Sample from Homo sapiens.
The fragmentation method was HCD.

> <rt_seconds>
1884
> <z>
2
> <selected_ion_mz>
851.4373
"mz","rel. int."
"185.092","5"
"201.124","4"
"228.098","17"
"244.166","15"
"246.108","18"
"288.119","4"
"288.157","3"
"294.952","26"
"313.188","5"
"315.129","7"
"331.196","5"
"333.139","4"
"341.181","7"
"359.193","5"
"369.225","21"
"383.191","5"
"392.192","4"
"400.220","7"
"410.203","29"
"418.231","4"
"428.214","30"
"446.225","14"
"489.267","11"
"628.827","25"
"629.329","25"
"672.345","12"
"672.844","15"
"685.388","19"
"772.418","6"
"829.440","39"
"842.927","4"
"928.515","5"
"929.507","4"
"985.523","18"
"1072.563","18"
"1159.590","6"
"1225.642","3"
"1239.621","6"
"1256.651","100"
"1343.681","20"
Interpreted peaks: y2 +PK at 244.17 | y5 +SGT at 489.27 | y7 +PV at 685.39 | y8 +S at 772.42 | y9 +G at 829.44 | y10 +V at 928.52 | y11 +G at 985.52 | y12 +S at 1072.56 | y13 +S at 1159.59 | y14 +P at 1256.65 | y14^2 at 628.83 | y15 +S at 1343.68 | y15^2 at 672.35 | b3 +TGS at 246.11 | b4 +L at 359.19 | b5 +S at 446.23 | y14-NH3 at 1239.62 | b3-H2O at 228.10 | b4-H2O at 341.18 | b5-H2O at 428.21 | a4 at 331.20 | a5 at 418.23 | precursor-NH3^2 at 842.93 | int(SP) at 185.09 | int(SL) at 201.12 | int(SLS) at 288.16 | y14^2+i at 629.33 | y15^2+i at 672.84
Putative IDs: {"TGSLSPSSGVGSPVSGTPK": "99%"}
Molecular formula: C71H120N20O28
Precursor mass error: +1.1 ppm
Matched intensity: 79%
From protein: Dual specificity protein phosphatase 10 (DUSP10, Q9Y6W6)
Species: Homo sapiens